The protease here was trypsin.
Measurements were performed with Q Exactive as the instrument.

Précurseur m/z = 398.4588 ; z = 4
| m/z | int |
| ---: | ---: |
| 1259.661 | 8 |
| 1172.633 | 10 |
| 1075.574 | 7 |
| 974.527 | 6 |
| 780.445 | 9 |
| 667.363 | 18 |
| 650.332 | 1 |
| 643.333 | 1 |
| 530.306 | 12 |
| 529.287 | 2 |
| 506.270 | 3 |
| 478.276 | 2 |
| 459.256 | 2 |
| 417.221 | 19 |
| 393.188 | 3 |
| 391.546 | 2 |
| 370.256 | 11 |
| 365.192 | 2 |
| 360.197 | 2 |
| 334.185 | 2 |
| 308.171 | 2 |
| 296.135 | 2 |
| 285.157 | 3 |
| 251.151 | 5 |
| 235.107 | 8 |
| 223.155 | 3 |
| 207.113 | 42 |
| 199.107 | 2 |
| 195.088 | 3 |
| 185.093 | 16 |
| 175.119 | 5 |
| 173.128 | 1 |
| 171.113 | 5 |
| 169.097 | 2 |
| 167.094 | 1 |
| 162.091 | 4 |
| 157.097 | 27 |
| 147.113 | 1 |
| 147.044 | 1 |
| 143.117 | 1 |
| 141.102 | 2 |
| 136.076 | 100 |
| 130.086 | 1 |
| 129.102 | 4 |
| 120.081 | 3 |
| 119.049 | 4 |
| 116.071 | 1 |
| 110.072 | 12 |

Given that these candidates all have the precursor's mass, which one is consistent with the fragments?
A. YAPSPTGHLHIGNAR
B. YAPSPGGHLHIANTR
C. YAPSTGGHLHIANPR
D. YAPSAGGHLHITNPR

A
The b and y ions that match come to 14 for A, 6 for B, 5 for C and 5 for D.

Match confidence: 0.99
Assigned peaks: 136.076 (imm(Y)) | 207.113 (a(2)) | 157.097 (internal PS-CO) | 417.221 (y(4)) | 667.363 (y(6)) | 185.093 (internal PS) | 110.072 (imm(H)) | 530.306 (y(5)) | 1172.633 (y(11)) | 780.445 (y(7)) | 235.107 (b(2)) | 1259.661 (y(12)) | 1075.574 (y(10)) | 974.527 (y(9)) | 251.151 (internal HL) | 171.113 (internal IG) | 175.119 (y(1)) | 223.155 (internal HL-CO) | 195.088 (internal GH) | 506.270 (internal PTGHL) | 393.188 (internal PTGH) | 285.157 (internal IGN) | 459.256 (y(8)++) | 391.546 (y(11)+++) | 308.171 (internal GHL) | 141.102 (internal AP-CO) | 296.135 (internal TGH) | 529.287 (y(10)-H2O++) | 360.197 (y(3)) | 334.185 (y(6)++) | 169.097 (internal AP) | 199.107 (internal PT) | 143.117 (internal IG-CO) | 643.333 (internal PTGHLH) | 167.094 (internal GH-CO) | 650.332 (y(6)-NH3)